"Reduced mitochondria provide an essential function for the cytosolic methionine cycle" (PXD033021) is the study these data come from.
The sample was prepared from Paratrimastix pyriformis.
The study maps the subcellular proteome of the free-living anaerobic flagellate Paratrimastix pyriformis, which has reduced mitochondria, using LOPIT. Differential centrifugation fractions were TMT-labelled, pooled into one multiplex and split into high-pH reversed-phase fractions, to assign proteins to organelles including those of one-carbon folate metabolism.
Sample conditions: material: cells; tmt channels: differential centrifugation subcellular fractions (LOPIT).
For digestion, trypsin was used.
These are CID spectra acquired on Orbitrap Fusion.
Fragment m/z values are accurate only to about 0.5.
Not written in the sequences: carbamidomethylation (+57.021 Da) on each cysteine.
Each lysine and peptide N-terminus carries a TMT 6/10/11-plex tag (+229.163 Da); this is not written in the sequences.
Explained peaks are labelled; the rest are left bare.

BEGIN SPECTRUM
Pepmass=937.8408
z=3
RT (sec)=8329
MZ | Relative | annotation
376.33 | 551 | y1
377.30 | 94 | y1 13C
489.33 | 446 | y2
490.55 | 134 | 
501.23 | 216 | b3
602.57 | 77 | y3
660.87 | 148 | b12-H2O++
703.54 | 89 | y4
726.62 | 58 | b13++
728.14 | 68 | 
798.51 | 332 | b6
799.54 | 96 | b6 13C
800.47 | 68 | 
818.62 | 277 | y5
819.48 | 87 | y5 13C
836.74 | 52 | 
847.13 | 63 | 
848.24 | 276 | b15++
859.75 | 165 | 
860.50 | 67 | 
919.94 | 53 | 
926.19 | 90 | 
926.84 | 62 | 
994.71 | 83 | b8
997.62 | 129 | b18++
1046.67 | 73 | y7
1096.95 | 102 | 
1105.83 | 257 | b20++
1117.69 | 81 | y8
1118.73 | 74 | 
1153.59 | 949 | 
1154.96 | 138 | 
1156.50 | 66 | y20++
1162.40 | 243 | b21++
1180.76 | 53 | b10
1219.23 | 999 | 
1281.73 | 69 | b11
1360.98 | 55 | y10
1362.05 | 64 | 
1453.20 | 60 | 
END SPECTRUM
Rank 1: EAAPEAPVDATGLNEADIN(deam)TLIK (98%)
Matched intensity: 55% | Bond coverage: 13 of 22 | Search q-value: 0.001 | Protein match: Nascent polypeptide-associated complex subunit alpha (PAPYR_5623, A0ABQ8UHE0)